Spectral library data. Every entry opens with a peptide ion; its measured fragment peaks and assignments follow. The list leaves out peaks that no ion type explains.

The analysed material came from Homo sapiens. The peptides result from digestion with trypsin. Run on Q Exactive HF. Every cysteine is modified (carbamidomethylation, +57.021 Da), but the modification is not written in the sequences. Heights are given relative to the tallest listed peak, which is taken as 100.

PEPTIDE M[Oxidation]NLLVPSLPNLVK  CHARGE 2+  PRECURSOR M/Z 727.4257
-----
  198.0873:7 "b2-CH4SO"
  212.1028:10 "internal PN"
  245.0591:9 "b2-NH3"
  262.0856:74 "b2"
  280.1646:6 "internal PSL-H2O"
  298.1768:4 "internal PSL"
  311.1712:18 "b3-CH4SO"
  325.1867:28 "internal LPN"
  347.1748:10 "a3"
  357.1584:4 "b3-H2O"
  358.1427:7 "b3-NH3"
  375.1695:100 "b3"
  424.2551:20 "b4-CH4SO"
  460.2581:7 "a4"
  488.2533:20 "b4"
  509.2719:4 "internal PSLPN"
  570.3607:60 "y5"
  587.3212:5 "b5"
  622.3539:9 "internal PSLPNL"
  683.4452:7 "y6"
  867.5293:87 "y8"
  966.5980:25 "y9"
  1079.6826:11 "y10"
-----
Estimated probability: 0.99